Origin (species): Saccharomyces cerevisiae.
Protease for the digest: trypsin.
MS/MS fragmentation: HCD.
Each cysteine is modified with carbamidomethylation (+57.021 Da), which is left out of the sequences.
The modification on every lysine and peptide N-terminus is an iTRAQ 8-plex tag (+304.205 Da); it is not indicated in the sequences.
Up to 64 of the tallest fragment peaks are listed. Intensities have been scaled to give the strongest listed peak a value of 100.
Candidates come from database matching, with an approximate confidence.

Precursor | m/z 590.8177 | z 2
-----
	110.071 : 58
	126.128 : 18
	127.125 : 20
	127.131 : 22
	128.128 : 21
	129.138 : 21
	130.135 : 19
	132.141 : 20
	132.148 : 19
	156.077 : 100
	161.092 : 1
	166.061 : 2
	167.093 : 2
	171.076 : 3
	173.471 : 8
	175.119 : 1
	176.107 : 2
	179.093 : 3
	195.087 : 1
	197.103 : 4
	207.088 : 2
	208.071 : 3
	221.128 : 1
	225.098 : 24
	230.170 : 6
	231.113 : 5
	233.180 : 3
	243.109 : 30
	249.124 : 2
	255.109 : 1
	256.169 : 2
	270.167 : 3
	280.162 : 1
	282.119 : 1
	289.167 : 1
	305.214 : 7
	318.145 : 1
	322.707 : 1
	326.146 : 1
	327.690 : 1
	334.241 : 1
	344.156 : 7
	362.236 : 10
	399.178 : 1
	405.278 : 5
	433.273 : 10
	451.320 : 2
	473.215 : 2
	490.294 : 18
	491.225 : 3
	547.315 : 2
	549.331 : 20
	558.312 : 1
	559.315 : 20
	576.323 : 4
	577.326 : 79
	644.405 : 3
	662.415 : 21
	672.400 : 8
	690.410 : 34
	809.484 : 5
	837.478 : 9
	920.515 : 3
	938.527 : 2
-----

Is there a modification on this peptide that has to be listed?
No modifications to list.

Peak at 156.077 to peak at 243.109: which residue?
The spacing of 87.032 matches serine (S), whose residue mass is 87.032.

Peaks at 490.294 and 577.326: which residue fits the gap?
A difference of 87.032 is observed; it matches serine (S), residue mass 87.032.

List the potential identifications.
1. GAGSIFTSH (99%)

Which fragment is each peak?
110.07 (Imm-H) | 156.08 (y1) | 221.13 (internal FT-CO) | 225.10 (y2-H2O) | 231.11 (internal FT-H2O) | 243.11 (y2) | 249.12 (internal FT) | 305.21 (intact tag) | 326.15 (y3-H2O) | 334.24 (a1) | 344.16 (y3) | 362.24 (b1) | 405.28 (a2) | 433.27 (b2) | 473.22 (y4-H2O) | 490.29 (b3) | 491.23 (y4) | 549.33 (a4) | 559.32 (b4-H2O) | 577.33 (b4) | 662.42 (a5) | 672.40 (b5-H2O) | 690.41 (b5) | 809.48 (a6) | 837.48 (b6) | 920.52 (b7-H2O) | 938.53 (b7)